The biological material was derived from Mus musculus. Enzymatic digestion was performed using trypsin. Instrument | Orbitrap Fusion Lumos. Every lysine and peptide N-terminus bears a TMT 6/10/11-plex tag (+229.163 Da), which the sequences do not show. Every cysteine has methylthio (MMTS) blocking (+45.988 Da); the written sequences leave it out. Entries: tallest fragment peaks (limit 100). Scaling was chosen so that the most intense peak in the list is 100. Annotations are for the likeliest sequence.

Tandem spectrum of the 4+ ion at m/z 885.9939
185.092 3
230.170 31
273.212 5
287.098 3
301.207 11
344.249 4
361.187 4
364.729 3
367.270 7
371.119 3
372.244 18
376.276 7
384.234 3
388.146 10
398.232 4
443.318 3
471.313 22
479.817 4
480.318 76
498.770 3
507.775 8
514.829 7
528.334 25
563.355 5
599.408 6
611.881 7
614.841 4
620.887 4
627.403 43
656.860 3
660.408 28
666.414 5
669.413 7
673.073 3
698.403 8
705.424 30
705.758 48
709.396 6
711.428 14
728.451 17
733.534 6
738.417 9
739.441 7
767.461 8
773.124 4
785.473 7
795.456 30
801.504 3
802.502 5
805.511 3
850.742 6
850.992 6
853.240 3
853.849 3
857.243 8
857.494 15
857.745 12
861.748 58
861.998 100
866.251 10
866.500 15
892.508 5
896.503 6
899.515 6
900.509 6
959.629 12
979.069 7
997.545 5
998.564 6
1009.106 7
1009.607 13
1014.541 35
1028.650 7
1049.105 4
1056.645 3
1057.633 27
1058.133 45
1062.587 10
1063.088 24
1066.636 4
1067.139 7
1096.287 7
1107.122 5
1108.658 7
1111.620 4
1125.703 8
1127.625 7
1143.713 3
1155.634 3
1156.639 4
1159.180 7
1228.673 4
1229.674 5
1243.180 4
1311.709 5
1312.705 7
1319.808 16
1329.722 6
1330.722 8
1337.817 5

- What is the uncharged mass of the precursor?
  By the relation M = (m/z − 1.00728) × 4, M is 3539.946 Da.

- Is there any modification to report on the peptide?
  Yes; phosphorylation on S21.

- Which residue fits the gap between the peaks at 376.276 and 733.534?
  The observed gap, 357.258, agrees with the residue mass of lysine (K) with a TMT 6/10/11-plex tag, 357.258.

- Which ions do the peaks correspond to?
  y1 (376.28) | y2 (733.53) | y2^2 (367.27) | y4 (959.63) | y4^2 (480.32) | y8^2 (709.40) | b1 (301.21) | b2 (372.24) | b3 (471.31) | b4 (528.33) | b5 (627.40) | b6 (728.45) | b7 (785.47) | b8 (899.52) | b9 (1014.54) | b10 (1127.63) | b11 (1228.67) | b12 (1329.72) | b17^2 (1062.59) | y5-98 (1028.65) | y5-98^2 (514.83) | y6-98 (1125.70) | y6-98^2 (563.36) | y7-98^2 (611.88) | y8-98 (1319.81) | y8-98^2 (660.41) | y12-98^2 (1009.11) | y13-98^2 (1057.63) | b7-18 (767.46) | b12-18 (1311.71) | b12-17 (1312.71) | a1 (273.21) | a2 (344.25) | a3 (443.32) | a5 (599.41) | internal GND (287.10) | internal TGND (388.15) | internal PPNK (666.41) | internal PNKE (698.40) | internal PPNKE (795.46) | internal PPNKEP (892.51) | whole tag (230.17) | y12-98^2+i (1009.61) | y13-98^2+i (1058.13) | b17^2+i (1063.09) | b11+i (1229.67) | b12+i (1330.72)

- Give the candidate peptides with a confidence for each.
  {"AAVGVTGNDITTPPNKEPPPS[Phospho]PEKK": 0.99}

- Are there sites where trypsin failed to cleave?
  2, namely after K16 and K24.

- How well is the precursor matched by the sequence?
  With a calculated m/z of 885.9926, the error comes to +1.5 ppm.

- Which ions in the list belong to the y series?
  y1, y2, y4 and y8.